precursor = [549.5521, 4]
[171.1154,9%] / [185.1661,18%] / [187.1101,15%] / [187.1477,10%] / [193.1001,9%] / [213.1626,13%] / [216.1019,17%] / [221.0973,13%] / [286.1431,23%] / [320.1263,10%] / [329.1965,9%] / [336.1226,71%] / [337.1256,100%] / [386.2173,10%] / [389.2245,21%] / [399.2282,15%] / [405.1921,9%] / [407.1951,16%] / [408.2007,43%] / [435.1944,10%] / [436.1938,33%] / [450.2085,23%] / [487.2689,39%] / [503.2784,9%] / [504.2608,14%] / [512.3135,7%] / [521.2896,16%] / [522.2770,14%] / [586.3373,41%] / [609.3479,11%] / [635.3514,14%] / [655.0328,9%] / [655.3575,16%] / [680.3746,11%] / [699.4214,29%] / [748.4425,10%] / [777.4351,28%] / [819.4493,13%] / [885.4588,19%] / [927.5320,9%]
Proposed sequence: SQQTISQLHSTVHLIEFAR (90%)
Modified residues: none; Elemental formula: C96H155N29O30; Calculated monoisotopic mass: 2194.1495 Da; Precursor error: +13.6 ppm; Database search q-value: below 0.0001; Source protein: Perilipin-2 (PLIN2, Q99541); Organism: Homo sapiens; Observed mass: 2194.179 Da
Explained peaks: b2 = 216.1019; y4-H2O = 504.2608; y4 = 522.2770; y5 = 635.3514; y11^2 = 655.3575; y6 = 748.4425; y14^2 = 819.4493

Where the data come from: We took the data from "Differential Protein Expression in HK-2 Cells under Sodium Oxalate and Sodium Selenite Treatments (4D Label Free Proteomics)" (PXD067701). Sample from Homo sapiens. Conditions of this sample: strain: HK-2; material: cells. Digestion: trypsin. Instrument: Q Exactive (fragmentation by HCD).